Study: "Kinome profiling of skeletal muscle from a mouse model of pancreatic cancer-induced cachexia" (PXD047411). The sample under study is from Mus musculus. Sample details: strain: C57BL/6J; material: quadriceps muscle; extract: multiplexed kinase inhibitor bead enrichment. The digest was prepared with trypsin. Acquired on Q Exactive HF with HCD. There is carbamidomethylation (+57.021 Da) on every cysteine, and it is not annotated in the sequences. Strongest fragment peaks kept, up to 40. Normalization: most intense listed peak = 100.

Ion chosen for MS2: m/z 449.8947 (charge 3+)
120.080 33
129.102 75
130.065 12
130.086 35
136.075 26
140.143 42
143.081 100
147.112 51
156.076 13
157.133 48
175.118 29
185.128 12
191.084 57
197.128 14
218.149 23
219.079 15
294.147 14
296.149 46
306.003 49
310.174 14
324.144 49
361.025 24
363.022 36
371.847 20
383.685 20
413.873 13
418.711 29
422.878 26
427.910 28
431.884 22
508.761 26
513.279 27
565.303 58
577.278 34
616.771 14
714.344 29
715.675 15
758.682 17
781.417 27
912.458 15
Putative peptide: SMLGRPDIEMAK
How sure: good, 85%
Modifications: none | Formula: C56H98N16O18S2 | Calculated monoisotopic mass: 1346.6686 Da | Backbone bonds with an ion: 4 of 11 | Protein: Nebulin (Neb, A0A571BF58) | Location: 6532-6543 | Specificity: one end was not made by the enzyme
Annotation:
120.080 33 ?
129.102 75 y1-H2O
130.065 12 ?
130.086 35 y1-NH3
136.075 26 ?
140.143 42 ?
143.081 100 ?
147.112 51 y1
156.076 13 ?
157.133 48 ?
175.118 29 ?
185.128 12 ?
191.084 57 a2
197.128 14 ?
218.149 23 y2
219.079 15 b2
294.147 14 ?
296.149 46 ?
306.003 49 ?
310.174 14 ?
324.144 49 ?
361.025 24 ?
363.022 36 ?
371.847 20 ?
383.685 20 ?
413.873 13 ?
418.711 29 ?
422.878 26 ?
427.910 28 ?
431.884 22 ?
508.761 26 y9 2+
513.279 27 ?
565.303 58 y10 2+
577.278 34 ?
616.771 14 ?
714.344 29 ?
715.675 15 ?
758.682 17 ?
781.417 27 ?
912.458 15 ?